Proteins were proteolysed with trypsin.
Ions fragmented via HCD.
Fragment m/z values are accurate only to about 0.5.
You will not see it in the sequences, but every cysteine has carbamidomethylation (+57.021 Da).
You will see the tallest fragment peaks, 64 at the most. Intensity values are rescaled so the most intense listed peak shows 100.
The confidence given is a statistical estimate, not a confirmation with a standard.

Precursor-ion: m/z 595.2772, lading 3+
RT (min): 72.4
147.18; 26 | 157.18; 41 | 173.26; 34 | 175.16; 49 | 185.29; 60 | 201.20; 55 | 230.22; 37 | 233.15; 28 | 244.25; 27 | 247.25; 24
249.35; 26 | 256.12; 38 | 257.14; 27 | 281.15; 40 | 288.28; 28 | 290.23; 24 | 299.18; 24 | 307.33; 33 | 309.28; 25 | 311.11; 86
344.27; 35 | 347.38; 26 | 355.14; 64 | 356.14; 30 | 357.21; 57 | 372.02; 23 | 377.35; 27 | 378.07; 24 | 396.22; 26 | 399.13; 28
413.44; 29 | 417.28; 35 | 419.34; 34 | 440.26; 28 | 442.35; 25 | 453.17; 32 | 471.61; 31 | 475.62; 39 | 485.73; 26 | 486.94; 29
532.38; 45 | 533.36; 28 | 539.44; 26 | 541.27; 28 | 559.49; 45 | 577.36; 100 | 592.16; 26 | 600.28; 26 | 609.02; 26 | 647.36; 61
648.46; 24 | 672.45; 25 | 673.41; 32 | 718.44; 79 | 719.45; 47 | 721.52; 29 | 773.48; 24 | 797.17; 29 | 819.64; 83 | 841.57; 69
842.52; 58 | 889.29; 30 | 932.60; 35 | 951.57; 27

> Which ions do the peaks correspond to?
718.44 [y6], 647.36 [y5], 201.20 [b2], 175.16 [y1], 719.45 [y6 iso1], 532.38 [y4], 157.18 [y1-H2O], 475.62 [y8^2], 419.34 [y3], 173.26 [a2], 290.23 [y2], 648.46 [y5 iso1]

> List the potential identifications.
VTNQVEYMTADIEDR, 99%